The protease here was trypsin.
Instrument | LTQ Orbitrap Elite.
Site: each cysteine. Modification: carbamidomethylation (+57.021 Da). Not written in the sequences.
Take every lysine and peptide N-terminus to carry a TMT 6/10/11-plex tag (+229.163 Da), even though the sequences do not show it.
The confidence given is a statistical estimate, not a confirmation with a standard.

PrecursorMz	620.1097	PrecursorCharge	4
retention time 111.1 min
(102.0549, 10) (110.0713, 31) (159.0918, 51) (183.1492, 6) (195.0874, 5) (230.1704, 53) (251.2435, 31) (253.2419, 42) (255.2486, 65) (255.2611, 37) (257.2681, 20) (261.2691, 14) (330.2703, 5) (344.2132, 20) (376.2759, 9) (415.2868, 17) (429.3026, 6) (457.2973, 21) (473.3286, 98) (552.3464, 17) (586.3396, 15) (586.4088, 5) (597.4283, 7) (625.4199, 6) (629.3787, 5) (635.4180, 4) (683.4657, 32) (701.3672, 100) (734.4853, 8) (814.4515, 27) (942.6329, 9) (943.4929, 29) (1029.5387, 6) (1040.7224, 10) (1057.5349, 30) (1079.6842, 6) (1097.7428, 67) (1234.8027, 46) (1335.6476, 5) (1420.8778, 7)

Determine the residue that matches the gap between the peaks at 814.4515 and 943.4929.
The spacing comes out at 129.0414. That corresponds to glutamate (E), residue mass 129.0426.

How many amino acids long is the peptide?
Residues: 15.

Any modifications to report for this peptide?
No reportable modification.

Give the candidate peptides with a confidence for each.
NIEDLENWHGKPIPK
Probability: 0.99

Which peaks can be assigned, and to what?
376.28 = y1; 473.33 = y2; 586.41 = y3; 683.47 = y4; 1040.72 = y5; 1097.74 = y6; 1234.80 = y7; 1420.88 = y8; 344.21 = b1; 457.30 = b2; 586.34 = b3; 701.37 = b4; 814.45 = b5; 943.49 = b6; 1057.53 = b7; 429.30 = a2; 1029.54 = a7; 195.09 = internal-HG; 415.29 = internal-GK; 552.35 = internal-HGK; 625.42 = internal-GKPI; 102.05 = E immonium; 110.07 = H immonium; 159.09 = W immonium; 230.17 = tag ion